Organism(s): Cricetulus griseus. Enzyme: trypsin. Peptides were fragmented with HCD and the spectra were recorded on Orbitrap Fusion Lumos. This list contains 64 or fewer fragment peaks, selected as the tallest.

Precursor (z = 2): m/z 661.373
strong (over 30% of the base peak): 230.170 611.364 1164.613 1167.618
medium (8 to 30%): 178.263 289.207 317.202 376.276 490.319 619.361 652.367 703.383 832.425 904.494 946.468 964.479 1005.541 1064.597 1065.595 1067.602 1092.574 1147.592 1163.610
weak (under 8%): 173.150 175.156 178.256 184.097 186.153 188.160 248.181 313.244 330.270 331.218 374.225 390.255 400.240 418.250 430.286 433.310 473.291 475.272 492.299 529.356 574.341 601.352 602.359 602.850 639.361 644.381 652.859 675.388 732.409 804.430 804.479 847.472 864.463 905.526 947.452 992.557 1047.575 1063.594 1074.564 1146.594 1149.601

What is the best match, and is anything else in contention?
[+229.1629]-SSAVEDQK[+229.1629] (90%)

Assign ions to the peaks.
- y1+, 376.276
- y3+, 619.361
- y5+, 847.472
- y7+, 1005.541
- b1+, 317.202
- b3+, 475.272
- b4+, 574.341
- b5+, 703.383
- b7+, 946.468
- y3-H2O+, 601.352
- a1+, 289.207
- a5+, 675.388
- prec-H2O++, 652.367
- prec-NH3++, 652.859
- intact tag, 230.170